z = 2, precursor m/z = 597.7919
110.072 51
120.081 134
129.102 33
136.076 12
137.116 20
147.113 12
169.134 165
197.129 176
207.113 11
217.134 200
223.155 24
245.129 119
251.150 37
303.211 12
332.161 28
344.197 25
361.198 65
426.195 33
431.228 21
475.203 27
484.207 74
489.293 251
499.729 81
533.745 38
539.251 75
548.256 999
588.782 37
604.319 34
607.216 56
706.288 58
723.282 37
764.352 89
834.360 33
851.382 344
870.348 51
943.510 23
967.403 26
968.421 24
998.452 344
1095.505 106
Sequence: VPFSC[+57.0215]DWRK, probability 0.99
PTMs: carbamidomethylation on C5 | Error: +3.4 ppm | Matched intensity: 87% | Bonds covered: 8 of 8 | Protein match: Cathepsin W (CTSW, P56202) | Position in protein: 128-136 | Order taken from the database: none
Fragment assignments: 120.081: imm F, 129.102: y1-H2O, 147.113: y1, 169.134: a2, 197.129: b2, 217.134: internal PF-CO, 245.129: internal PF, 303.211: y2, 332.161: internal PFS, 344.197: b3, 426.195: y6++, 431.228: b4, 489.293: y3, 499.729: y7++, 539.251: y8-H2O++, 548.256: y8++, 588.782: prec-H2O++, 604.319: y4, 607.216: internal PFSC[+57.0215]D, 706.288: b6, 764.352: y5, 834.360: y6-NH3, 851.382: y6, 998.452: y7, 1095.505: y8

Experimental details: Sample source (organism): Homo sapiens. Conditions of this sample: extract: whole proteome; method: triplex SILAC (light/medium/heavy), basic reversed-phase fractionation, Q Exactive; silac mix: light DMSO, medium lenalidomide 1 uM, heavy lenalidomide 10 uM; fraction: 10. Spectra were acquired by HCD fragmentation.